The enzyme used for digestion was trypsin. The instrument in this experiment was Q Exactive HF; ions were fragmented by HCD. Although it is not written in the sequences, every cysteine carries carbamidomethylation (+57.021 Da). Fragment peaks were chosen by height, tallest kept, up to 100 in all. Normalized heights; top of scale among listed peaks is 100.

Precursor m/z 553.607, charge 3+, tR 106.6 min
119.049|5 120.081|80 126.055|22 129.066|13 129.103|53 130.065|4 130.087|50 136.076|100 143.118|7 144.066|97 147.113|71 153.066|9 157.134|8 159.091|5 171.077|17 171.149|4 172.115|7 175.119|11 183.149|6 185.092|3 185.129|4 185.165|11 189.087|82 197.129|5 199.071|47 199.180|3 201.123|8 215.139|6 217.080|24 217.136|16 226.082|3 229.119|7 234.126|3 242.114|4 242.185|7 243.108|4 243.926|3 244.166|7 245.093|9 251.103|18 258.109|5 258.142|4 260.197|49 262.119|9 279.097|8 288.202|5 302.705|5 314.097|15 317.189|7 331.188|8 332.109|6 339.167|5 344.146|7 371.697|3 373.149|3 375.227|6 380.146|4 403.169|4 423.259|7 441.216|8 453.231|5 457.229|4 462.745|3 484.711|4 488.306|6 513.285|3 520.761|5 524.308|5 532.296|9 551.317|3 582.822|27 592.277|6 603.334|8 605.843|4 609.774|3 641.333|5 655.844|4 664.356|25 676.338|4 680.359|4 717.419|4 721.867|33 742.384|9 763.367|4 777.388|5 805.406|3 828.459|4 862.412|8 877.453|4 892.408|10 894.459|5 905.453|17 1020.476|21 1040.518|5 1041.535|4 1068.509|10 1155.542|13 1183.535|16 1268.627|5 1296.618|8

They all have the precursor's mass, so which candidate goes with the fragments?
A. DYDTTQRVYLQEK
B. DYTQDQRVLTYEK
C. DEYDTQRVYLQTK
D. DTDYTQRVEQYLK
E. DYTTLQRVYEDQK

D, i.e. DTDYTQRVEQYLK. Matching b and y ions: 5 for A, 3 for B, 1 for C, 11 for D and 3 for E.

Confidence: 0.99
Fragment matches: 147.11 y1; 260.20 y2; 423.26 y3; 551.32 y4; 680.36 y5; 532.30 y8++; 582.82 y9++; 664.36 y10++; 721.87 y11++; 217.08 b2; 332.11 b3; 129.10 y1-H2O; 130.09 y1-NH3; 242.19 y2-H2O; 655.84 y10-NH3++; 199.07 b2-H2O; 314.10 b3-H2O; 609.77 b10-H2O++; 189.09 a2; 201.12 internal VE-CO; 229.12 internal VE; 251.10 internal DY-CO; 258.11 internal EQ; 279.10 internal DY; 380.15 internal TDY; 136.08 immonium Y